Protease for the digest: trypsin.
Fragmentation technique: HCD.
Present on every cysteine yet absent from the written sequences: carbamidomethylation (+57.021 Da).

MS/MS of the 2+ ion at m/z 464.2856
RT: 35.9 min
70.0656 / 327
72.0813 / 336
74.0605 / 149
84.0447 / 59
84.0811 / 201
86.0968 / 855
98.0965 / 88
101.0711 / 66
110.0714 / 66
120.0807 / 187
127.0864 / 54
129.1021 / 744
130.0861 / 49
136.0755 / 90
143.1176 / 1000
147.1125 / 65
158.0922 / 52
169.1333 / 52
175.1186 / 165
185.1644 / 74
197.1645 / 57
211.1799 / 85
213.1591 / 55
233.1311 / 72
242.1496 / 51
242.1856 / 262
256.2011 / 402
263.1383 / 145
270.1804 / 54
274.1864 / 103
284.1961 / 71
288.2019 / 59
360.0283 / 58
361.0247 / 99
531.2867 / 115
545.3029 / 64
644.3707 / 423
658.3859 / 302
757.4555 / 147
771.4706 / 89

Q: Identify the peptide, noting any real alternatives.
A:
#1 LVALGAEVR [confident]

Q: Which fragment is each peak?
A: 86.0968 L/I immonium | 644.3707 y(6) | 256.2011 a(3) | 72.0813 V immonium | 175.1186 y(1) | 531.2867 y(5) | 274.1864 y(2) | 185.1644 a(2) | 284.1961 b(3) | 84.0447 E-H2O immonium | 213.1591 b(2) | 158.0922 y(1)-NH3 | 242.1496 int. ALG

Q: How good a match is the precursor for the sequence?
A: The theoretical value, m/z 464.2847, yields a relative error of +1.9 ppm.

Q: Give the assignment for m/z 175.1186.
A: m/z: 175.1186 | Ion: y(1) | Description: the last residue (R), charge 1+

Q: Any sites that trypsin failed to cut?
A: Count: 0.